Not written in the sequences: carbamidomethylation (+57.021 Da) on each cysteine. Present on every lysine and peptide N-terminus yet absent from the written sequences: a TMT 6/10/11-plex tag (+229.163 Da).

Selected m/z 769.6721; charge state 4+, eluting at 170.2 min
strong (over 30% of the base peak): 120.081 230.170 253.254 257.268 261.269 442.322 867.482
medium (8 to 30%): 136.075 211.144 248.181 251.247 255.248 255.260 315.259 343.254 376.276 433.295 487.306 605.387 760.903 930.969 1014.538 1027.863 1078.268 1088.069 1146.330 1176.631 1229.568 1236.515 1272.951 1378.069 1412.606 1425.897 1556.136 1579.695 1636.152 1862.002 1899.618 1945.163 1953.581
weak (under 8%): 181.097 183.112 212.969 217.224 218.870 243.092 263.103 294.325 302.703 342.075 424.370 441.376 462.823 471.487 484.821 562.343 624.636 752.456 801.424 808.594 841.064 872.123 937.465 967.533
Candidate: IVYFDFQVGDEKPLFEQEGK
How sure: firm, 99%
Mods: only the fixed ones | Chemical formula: C136[13C]12H222N27[15N]3O40 | Error: +0.6 ppm | Share of listed intensity explained: 45% | Bonds covered: 11 of 19 | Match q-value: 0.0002 | Order taken from the database: V8-K12, P13-Q17
Interpreted peaks:
mz,ion
120.081,imm. F
136.075,imm. Y
230.170,intact tag
315.259,a1
343.254,b1
376.276,y1
433.295,y2
442.322,b2
562.343,y3
605.387,b3
752.456,b4
801.424,y5-H2O
867.482,b5
967.533,y13 2+
1014.538,b6
1176.631,y8

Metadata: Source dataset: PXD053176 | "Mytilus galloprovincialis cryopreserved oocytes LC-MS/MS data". The origin of the sample is Mytilus galloprovincialis. Sample details: material: oocytes; multiplexed conditions: seawater control, DMSO 1.5 M, ethylene glycol 1.5 M, each cryoprotectant with flash freezing or monitored slow freezing; fraction: 6. The peptides come from proteins digested with trypsin. Measured on LTQ Orbitrap Elite.